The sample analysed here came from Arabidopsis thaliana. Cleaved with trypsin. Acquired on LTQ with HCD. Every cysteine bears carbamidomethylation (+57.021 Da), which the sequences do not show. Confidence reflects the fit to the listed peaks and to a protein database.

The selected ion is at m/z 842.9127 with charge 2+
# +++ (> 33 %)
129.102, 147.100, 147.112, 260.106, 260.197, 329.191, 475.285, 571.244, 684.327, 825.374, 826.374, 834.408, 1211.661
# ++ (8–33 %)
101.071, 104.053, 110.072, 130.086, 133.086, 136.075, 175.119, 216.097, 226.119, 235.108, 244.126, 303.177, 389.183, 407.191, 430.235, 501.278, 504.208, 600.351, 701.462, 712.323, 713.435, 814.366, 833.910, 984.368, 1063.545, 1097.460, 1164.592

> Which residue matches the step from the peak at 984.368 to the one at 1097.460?
Peak-to-peak difference 113.092; matches leucine or isoleucine (L/I), residue mass 113.084.

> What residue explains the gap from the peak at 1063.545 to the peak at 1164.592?
Spacing 101.047 -> threonine (T), residue mass 101.048.

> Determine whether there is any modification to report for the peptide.
The answer is no.

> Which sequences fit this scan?
KDYNTCSDLLSQLK [99%]

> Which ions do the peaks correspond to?
- 101.071: immonium Q
- 129.102: y_1-H2O
- 130.086: y_1-NH3
- 136.075: immonium Y
- 147.112: y_1
- 226.119: b_2-H2O
- 244.126: b_2
- 260.197: y_2
- 389.183: b_3-H2O
- 407.191: b_3
- 475.285: y_4
- 504.208: b_4-NH3
- 701.462: y_6
- 833.910: prec-H2O^2+
- 834.408: prec-NH3^2+
- 984.368: b_8
- 1063.545: y_9
- 1097.460: b_9
- 1164.592: y_10

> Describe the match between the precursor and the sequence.
Theoretical m/z = 842.9142, thus error = -1.7 ppm.

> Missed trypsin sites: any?
Yes; the enzyme missed 1, after K1.

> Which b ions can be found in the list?
b2, b3, b8 and b9.

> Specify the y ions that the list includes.
y1, y2, y4, y6, y9 and y10.